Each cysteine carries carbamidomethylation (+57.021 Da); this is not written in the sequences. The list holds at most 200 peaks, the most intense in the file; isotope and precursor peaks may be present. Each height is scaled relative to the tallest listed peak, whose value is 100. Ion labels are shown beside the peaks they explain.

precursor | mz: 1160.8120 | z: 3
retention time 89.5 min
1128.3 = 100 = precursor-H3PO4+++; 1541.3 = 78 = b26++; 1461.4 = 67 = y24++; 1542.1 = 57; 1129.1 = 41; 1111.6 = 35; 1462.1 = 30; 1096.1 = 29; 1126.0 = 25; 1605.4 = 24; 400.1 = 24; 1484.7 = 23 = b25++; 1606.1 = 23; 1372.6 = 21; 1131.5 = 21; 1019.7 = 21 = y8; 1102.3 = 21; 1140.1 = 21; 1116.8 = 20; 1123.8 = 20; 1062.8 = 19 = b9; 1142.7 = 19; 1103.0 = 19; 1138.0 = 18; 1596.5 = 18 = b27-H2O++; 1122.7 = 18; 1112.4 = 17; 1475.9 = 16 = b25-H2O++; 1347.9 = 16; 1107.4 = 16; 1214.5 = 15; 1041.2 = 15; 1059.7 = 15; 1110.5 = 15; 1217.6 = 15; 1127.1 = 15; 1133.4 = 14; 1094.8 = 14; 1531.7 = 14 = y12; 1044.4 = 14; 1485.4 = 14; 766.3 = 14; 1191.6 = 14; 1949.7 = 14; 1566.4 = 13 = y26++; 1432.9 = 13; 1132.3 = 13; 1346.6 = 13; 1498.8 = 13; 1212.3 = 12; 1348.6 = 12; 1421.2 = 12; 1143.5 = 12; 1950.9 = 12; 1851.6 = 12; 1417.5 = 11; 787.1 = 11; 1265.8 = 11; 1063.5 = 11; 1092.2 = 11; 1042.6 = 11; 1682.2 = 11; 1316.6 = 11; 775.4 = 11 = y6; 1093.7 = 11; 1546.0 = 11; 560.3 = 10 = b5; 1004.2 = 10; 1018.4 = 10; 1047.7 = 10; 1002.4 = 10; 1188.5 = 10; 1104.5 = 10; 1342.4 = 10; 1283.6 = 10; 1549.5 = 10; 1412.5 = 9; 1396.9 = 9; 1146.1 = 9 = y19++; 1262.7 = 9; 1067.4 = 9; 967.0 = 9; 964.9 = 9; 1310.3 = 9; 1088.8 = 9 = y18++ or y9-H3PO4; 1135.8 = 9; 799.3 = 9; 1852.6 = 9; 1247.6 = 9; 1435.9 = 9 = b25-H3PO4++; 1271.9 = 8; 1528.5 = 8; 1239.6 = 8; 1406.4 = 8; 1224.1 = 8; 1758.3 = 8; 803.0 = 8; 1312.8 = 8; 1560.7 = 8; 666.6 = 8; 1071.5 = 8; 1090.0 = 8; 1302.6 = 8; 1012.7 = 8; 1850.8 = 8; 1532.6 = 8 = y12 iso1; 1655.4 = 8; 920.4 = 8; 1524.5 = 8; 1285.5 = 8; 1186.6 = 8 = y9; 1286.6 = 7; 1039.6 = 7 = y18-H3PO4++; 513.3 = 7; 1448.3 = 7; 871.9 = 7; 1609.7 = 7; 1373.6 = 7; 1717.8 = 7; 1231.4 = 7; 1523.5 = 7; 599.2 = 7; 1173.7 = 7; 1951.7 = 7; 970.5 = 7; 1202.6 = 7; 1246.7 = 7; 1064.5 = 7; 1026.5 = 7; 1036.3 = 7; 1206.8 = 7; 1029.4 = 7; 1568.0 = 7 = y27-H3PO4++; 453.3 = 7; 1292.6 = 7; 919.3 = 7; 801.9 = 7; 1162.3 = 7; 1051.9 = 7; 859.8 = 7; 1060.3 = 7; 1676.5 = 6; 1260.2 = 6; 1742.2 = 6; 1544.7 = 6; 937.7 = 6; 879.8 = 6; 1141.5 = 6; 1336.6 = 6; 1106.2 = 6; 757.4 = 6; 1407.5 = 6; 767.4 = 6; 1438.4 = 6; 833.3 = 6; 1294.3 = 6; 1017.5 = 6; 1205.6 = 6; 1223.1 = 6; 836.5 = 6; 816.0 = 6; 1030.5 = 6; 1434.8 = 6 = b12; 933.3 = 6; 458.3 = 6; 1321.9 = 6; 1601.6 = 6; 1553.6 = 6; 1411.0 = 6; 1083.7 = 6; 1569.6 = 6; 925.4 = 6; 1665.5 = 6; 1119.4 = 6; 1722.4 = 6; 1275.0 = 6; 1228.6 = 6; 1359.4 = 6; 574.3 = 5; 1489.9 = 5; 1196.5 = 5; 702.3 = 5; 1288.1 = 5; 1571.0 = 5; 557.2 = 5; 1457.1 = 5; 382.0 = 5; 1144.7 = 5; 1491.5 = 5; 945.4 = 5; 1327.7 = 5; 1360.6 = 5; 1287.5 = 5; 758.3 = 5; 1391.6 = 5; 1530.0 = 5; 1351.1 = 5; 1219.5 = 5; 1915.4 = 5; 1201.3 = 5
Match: TFTPLPEFEQDEDDGEVTEDS(ph)DEDFIQPR
Confidence: medium
Other possibilities: TFTPLPEFEQDEDDGEVT(ph)EDSDEDFIQPR (very low)
The peaks do not settle the modification site.
Species: Mus musculus
Precursor neutral mass: 3479.414 Da

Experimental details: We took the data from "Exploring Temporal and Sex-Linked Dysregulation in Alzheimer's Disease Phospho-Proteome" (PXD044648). Origin (species): Mus musculus. Global hippocampal phosphoproteome profiling of the 5XFAD familial Alzheimer's disease mouse model versus wild-type mice across three ages (three, six and nine months) with equal numbers of males and females. These runs belong to the nine-month time point. Sample conditions: material: hippocampus; time: 9 months of age; extract: TiO2-enriched phosphopeptides. Protein digestion was performed with trypsin. For these measurements the instrument was LTQ Orbitrap Elite and fragmentation was done by CID. Expect fragment mass errors of up to 0.5 m/z.